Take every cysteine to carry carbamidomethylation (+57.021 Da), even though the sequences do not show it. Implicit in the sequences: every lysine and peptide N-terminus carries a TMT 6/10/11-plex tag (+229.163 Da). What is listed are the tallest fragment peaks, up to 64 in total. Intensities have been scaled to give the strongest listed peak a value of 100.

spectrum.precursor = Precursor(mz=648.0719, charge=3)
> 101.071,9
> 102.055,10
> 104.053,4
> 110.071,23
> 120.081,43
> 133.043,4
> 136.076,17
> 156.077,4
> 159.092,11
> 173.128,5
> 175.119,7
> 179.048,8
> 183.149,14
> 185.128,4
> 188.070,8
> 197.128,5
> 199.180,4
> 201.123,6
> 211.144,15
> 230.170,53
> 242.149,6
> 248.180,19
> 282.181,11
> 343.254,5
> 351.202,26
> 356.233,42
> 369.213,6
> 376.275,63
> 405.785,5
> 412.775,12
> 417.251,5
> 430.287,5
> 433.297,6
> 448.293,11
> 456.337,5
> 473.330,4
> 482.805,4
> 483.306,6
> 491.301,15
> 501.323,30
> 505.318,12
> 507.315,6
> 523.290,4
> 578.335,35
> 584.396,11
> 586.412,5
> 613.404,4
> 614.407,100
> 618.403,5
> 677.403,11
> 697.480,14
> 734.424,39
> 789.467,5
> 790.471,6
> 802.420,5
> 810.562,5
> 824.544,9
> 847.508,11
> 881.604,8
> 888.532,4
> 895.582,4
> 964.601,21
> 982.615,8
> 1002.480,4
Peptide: TVAIPLASLLGVSDK, probability 99%
Modified residues: only the fixed ones; Molecular formula: C83[13C]8H158N18[15N]2O25; Theoretical neutral mass: 1941.1916 Da; Precursor mass error: +1.2 ppm; Share of listed intensity explained: 54%; Bonds covered: 12 of 14; Organism: Oreochromis niloticus
Explained peaks:
173.128: internal SL-CO
183.149: internal IP-CO
185.128: internal AI
201.123: internal SL
211.144: internal IP
230.170: whole tag
282.181: internal AIP
369.213: internal PLAS
376.275: y1
430.287: b2
473.330: a3
491.301: y2
501.323: b3
578.335: y3
586.412: a4
614.407: b4
677.403: y4
734.424: y5
824.544: b6
847.508: y6
895.582: b7
964.601: b8-H2O
982.615: b8

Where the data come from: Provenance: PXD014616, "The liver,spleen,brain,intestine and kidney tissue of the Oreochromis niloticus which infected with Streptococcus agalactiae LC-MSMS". The sample is from Oreochromis niloticus niloticus. Recorded for this sample: fraction: 10. Cleaved with trypsin. Which instrument and fragmentation? Q Exactive and HCD.